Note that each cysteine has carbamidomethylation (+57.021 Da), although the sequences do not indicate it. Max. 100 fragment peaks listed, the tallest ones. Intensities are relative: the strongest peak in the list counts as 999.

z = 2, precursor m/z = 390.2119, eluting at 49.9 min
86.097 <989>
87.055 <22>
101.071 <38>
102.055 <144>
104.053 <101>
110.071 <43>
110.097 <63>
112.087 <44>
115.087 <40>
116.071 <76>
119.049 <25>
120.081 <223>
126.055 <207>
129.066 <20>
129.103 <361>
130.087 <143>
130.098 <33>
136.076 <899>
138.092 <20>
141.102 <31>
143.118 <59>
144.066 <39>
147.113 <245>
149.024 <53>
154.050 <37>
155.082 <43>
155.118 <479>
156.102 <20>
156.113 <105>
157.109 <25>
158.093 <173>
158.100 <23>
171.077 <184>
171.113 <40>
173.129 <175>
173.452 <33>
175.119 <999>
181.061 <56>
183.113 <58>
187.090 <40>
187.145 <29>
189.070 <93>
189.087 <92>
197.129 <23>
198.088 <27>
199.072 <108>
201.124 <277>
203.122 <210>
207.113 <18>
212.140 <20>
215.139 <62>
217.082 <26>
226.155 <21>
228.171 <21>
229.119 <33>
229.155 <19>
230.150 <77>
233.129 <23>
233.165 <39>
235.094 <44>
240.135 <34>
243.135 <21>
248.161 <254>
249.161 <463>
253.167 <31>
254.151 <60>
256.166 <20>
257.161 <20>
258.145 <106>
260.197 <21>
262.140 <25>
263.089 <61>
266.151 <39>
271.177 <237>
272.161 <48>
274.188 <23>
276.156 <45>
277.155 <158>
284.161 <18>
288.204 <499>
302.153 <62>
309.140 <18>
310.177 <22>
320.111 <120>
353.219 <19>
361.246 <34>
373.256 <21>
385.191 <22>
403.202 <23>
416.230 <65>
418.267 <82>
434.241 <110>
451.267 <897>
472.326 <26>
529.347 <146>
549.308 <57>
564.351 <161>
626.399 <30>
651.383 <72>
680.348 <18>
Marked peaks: 86.097 [imm(L/I)]; 104.053 [imm(M)]; 129.103 [y1-H2O]; 130.087 [y1-NH3]; 147.113 [y1]; 201.124 [y4-NH3²⁺]; 203.122 [a2]; 230.150 [y2-H2O]; 248.161 [y2]; 254.151 [internal GLT-H2O]; 266.151 [y5-H2O²⁺]; 272.161 [internal GLT]; 302.153 [internal MGL]; 320.111 [internal MMG]; 361.246 [y3]; 403.202 [internal MGLT]; 418.267 [y4]; 549.308 [y5]; 680.348 [y6]
Plausible peptides: {"VMMGLTK": 0.99}
PTMs: none; Matched intensity: 27%; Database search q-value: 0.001; Protein match: MORN repeat protein (HMPREF0397_2086, D5RFV1); Residues: 28-34; Species: Fusobacterium nucleatum; Measured neutral mass: 778.409 Da; Order taken from the database: none

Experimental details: Organism: Fusobacterium nucleatum subsp. nucleatum ATCC 23726. Sample details: strain: ATCC 23726; material: cells; genome: NZ_CP028109.1. Protein digestion was performed with trypsin. The instrument in this experiment was Orbitrap Fusion; ions were fragmented by HCD.